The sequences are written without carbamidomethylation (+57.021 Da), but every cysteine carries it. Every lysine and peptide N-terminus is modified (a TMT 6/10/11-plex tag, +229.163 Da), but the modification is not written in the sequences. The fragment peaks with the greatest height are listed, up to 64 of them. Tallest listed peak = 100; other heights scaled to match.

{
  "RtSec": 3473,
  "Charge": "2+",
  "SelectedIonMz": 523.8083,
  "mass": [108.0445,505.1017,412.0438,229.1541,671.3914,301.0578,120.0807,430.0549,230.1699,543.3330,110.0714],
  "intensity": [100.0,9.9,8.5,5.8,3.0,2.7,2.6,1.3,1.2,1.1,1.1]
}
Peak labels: {"F immonium": 120.08, "y2": 229.15, "cleaved tag": 230.17, "b3": 543.33, "b4": 671.39}
Candidate peptides:
  LAEQFPL (likely)
Neutral mass: 1045.602 Da

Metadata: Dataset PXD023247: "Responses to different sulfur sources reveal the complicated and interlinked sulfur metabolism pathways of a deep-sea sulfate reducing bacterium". Sample organism: Oceanidesulfovibrio marinus. Sample details: run type: fraction series; strain: CS1; material: cells. Proteolysis was carried out with trypsin. The fragmentation method was HCD, and the measurements were made on Q Exactive Plus.